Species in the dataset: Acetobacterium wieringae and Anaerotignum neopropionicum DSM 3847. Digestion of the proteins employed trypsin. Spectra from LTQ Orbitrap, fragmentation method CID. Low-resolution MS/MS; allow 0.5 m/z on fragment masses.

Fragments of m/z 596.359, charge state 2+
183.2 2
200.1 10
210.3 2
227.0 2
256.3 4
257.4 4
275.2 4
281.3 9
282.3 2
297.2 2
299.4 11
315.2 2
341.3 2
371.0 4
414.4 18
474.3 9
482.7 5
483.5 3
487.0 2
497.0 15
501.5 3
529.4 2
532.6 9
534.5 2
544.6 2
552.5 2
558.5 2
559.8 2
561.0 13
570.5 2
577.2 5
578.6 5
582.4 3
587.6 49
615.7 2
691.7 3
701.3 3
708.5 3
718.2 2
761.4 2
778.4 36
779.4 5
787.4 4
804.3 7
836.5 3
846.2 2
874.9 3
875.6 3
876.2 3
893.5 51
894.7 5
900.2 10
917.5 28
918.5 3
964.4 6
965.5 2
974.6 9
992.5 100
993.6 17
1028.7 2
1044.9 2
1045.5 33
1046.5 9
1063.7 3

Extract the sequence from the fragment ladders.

In neutral form, the 2+ precursor at m/z 596.359 has a mass of 1190.703 Da.

Series: y; read from: C-terminus; start: water plus a proton (19.018):
y2 275.2: +256.2 = perhaps K/Q + K/Q
y4 501.5: +226.3 = a gap (could be E + P, or L/I + L/I, in either order)
y6 778.4: +276.9 = a gap (could be N + Y, in either order)
y7 893.5: +115.1 = D
y8 992.5: +99.0 = V
Last y ion to whole peptide (MH+): 199.2 = a gap (could be A + K/Q, in either order)

b fragments, read from the N-terminus, starting with one proton (1.007):
b2 200.1: +199.1 = a gap (could be A + K/Q, in either order)
b3 299.4: +99.3 = V
b4 414.4: +115.0 = D
b5 577.2: +162.8 = Y
b7 804.3: +227.1 = a gap (could be A + R, or K/Q + V, or L/I + N, in either order)
b8 917.5: +113.2 = L/I
b9 1045.5: +128.0 = K/Q
Between the last b ion and the whole peptide (MH+ - H2O): 128.2 = K/Q

Across the two ladders, b 577.2 to the complement of y 501.5: 114.0 = N
Across the two ladders, b 804.3 to the complement of y 501.5: 113.1 = L/I

Putting the steps together: [gap 199.1]VDYNLL(K/Q)(K/Q). This is not a full sequence. Leu and Ile weigh the same, so both are written L.

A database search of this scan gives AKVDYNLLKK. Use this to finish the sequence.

199.1 = AK (calculated 199.132)
Peptide mass: 1190.702 Da (calculated).

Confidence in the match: 0.99
Annotated peaks:
  200.1 b(2)+
  275.2 y(2)+
  281.3 b(3)-H2O+
  299.4 b(3)+
  414.4 b(4)+
  497.0 y(8)++
  501.5 y(4)+
  561.0 y(9)++
  577.2 b(5)+
  587.6 prec-H2O++
  761.4 y(6)-NH3+
  778.4 y(6)+
  779.4 y(6)+ isotope
  787.4 b(7)-NH3+
  804.3 b(7)+
  875.6 y(7)-H2O+
  893.5 y(7)+
  894.7 y(7)+ isotope
  917.5 b(8)+
  918.5 b(8)+ isotope
  974.6 y(8)-H2O+
  992.5 y(8)+
  993.6 y(8)+ isotope
  1045.5 b(9)+
  1046.5 b(9)+ isotope